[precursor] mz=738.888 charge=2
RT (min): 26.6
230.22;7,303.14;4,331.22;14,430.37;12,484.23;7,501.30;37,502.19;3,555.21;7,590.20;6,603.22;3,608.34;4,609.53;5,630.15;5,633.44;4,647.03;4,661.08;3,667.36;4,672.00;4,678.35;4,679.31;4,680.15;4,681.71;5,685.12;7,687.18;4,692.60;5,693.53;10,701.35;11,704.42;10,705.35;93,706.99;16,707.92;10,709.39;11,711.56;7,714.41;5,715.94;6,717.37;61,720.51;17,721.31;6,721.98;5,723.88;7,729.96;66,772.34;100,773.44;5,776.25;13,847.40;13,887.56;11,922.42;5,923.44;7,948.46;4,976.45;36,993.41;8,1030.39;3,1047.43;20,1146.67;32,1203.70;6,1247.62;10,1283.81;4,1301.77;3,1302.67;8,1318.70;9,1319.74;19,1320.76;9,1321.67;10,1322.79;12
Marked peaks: 303.14 a1+ | 331.22 y3+ or b1+ | 430.37 b2+ | 484.23 y4-NH3+ | 501.30 y4+ | 502.19 y4+ iso1 | 590.20 b3+ | 701.35 y6+ | 705.35 b4+ | 729.96 precursor-H2O++ | 772.34 y7+ | 773.44 y7+ iso1 | 776.25 b5+ | 847.40 b6+ | 887.56 y8+ | 948.46 a7+ | 976.45 b7+ | 1030.39 y9-NH3+ | 1047.43 y9+ | 1146.67 y10+ | 1203.70 b9+ | 1302.67 b10+
Best match: [TMT6plex]-TVC[Carbamidomethyl]DAAEK[Acetyl]GVR - 0.99
Modified residues: a TMT 6/10/11-plex tag on the N-terminus, carbamidomethylation on C3 and acetylation on K8
Molecular formula: C58[13C]4H106N17[15N]O21S
Calculated monoisotopic mass: 1475.7605 Da
Matched intensity: 59%
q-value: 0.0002
Source protein: Perilipin-3 (PLIN3, O60664)
Protein positions: 58-68
Organism: Homo sapiens
Measured neutral mass: 1475.761 Da
Residues the ladder does not order: K8-G9

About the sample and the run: The sample derives from Homo sapiens. Conditions of this sample: material: cells; health: high grade serous ovarian cancer; extract: acetyl-lysine peptide enrichment (acetylome); multiplexed conditions: cell line pairs (platinum-sensitive and resistant), carboplatin 8 h, 24 h or vehicle, plus bridge channel. The peptides result from digestion with trypsin. Instrument and fragmentation method: Orbitrap Fusion, CID. MS2 resolution: low (0.5 m/z tolerance).